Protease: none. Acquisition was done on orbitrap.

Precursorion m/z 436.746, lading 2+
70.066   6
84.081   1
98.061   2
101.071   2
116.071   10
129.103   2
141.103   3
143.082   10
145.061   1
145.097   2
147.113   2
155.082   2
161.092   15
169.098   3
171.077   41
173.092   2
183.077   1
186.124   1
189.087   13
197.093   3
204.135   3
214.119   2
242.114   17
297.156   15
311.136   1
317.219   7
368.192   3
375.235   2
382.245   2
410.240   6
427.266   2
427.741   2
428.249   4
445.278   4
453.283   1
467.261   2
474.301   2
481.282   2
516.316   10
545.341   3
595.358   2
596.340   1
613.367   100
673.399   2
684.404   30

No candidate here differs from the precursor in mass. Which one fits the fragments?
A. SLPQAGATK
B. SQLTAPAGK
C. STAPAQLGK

Answer: C

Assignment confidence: 0.99
Matched peaks: {"imm. P": 70.066, "imm. K-NH3": 84.081, "imm. Q": 101.071, "y1-H2O": 129.103, "int AP-CO": 141.103, "int TA-CO": 145.097, "y1": 147.113, "int TA-H2O": 155.082, "a2": 161.092, "int AP": 169.098, "b2-H2O": 171.077, "int TA": 173.092, "y2-H2O": 186.124, "b2": 189.087, "y2": 204.135, "b3-H2O": 242.114, "int PAQ": 297.156, "y3": 317.219, "int APAQ": 368.192, "int PAQL": 410.240, "y4-H2O": 427.266, "prec-H2O++": 427.741, "y4-NH3": 428.249, "y4": 445.278, "int PAQLG": 467.261, "y5": 516.316, "y6-NH3": 596.340, "y6": 613.367, "y7": 684.404}